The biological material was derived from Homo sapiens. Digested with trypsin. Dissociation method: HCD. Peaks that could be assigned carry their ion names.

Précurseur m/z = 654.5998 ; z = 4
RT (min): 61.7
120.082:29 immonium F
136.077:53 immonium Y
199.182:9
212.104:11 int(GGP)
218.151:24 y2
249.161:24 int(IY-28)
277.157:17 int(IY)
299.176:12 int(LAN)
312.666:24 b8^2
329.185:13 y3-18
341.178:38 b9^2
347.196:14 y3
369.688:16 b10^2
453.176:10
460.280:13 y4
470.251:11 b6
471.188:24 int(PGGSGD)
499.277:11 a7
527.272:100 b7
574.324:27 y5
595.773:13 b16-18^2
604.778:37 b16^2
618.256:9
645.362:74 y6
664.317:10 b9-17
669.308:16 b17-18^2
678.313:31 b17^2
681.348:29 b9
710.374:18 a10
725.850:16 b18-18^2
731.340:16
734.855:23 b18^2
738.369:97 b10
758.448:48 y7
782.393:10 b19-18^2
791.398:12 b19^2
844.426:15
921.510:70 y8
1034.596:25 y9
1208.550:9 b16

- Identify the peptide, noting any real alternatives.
  RAAGGGGPGGPGGSGDFLLIYLANLEAK
Est. probability: 99%

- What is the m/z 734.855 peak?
  m/z 734.855, ion b18^2, the first 18 residues (RAAGGGGPGGPGGSGDFL), charge 2+.

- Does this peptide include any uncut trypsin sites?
  n = 1; after R1.

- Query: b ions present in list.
  b6, b7, b8, b9, b10, b16, b17, b18 and b19.

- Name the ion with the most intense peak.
  The peak at m/z 527.272 comes from b7, that is, the first 7 residues (RAAGGGG), charge 1+.